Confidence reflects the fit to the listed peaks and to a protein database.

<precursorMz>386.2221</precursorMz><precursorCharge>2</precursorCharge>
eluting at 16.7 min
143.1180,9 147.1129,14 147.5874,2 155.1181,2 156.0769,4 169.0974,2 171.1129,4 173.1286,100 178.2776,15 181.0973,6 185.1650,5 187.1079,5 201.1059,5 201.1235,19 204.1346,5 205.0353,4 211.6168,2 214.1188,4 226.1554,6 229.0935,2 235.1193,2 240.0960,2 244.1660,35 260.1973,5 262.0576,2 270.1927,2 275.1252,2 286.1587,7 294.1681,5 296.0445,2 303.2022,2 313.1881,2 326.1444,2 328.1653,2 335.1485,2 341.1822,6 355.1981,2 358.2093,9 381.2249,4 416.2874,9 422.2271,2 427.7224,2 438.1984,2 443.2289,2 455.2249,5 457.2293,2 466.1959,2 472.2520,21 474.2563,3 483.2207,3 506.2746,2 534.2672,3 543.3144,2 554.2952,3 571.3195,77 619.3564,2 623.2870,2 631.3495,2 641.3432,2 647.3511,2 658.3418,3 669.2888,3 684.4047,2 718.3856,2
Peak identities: {"147.1129": "y1 +K", "244.1660": "y2 +P", "358.2093": "y3 +N", "472.2520": "y4 +N", "571.3195": "y5 +V", "684.4047": "y6 +L", "201.1235": "b2 +SL", "226.1554": "y2-H2O", "341.1822": "y3-NH3", "455.2249": "y4-NH3", "554.2952": "y5-NH3", "173.1286": "a2", "214.1188": "int(VN)", "229.0935": "int(NN)", "326.1444": "int(NNP)"}
Sequences that fit:
- SLVNNPK, high, 99%
PTMs: none
Calculated monoisotopic mass: 770.4287 Da
Mass error: +1.3 ppm
Backbone bonds with an ion: 6 of 6
Protein match: Retroelement silencing factor 1 (RESF1, Q9HCM1)
Residues: 1233-1239
Measured neutral mass: 770.430 Da

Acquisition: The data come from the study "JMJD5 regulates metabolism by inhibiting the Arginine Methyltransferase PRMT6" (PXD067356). The study's record names Homo sapiens and Mus musculus. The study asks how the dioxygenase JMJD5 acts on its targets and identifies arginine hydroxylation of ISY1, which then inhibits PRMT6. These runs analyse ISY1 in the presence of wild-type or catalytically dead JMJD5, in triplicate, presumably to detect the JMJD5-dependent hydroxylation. Recorded for this sample: genotype: JMJD5 wild type. Enzyme: trypsin. Spectra from Orbitrap Fusion Lumos, fragmentation method HCD.